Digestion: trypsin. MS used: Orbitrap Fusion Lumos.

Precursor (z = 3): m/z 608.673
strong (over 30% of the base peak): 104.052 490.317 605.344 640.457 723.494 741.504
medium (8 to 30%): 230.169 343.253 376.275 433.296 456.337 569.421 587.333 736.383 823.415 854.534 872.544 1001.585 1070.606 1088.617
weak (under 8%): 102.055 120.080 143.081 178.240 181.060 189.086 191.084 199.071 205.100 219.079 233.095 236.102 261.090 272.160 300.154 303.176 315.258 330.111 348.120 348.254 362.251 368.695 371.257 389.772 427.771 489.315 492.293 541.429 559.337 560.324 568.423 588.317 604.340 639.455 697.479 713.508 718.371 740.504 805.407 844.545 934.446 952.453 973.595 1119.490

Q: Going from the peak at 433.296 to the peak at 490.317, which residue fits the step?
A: Subtraction gives 57.021, which matches the residue mass of glycine (G) (57.021).

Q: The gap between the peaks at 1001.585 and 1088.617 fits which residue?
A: The peaks are 87.032 apart, matching serine (S) with residue mass 87.032.

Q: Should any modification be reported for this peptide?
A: Yes, it is modified: a TMT 6/10/11-plex tag on the N-terminus, deamidation on N10 and a TMT 6/10/11-plex tag on K13.

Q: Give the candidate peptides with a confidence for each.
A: {"[TMT6plex]-LLLATMESMN[Deamidated]GGK[TMT6plex]": "99%"}

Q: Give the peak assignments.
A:
mz,ion
102.055,immonium E
104.052,immonium M
191.084,internal SM-28
205.100,internal TM-28
219.079,internal SM
230.169,tag ion
233.095,internal TM
261.090,internal ME
303.176,y4^2
315.258,a1
330.111,internal MES-18
343.253,b1
348.120,internal MES
368.695,y5^2
376.275,y1
433.296,y2
456.337,b2
490.317,y3
541.429,a3
569.421,b3
587.333,y4-18
588.317,y4-17
605.344,y4
640.457,b4
713.508,a5
723.494,b5-18
736.383,y5
741.504,b5
805.407,y6-18
823.415,y6
844.545,a6
854.534,b6-18
872.544,b6
934.446,y7-18
952.453,y7
973.595,a7
1001.585,b7
1070.606,b8-18
1088.617,b8

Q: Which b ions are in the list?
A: b1, b2, b3, b4, b5, b6, b7 and b8.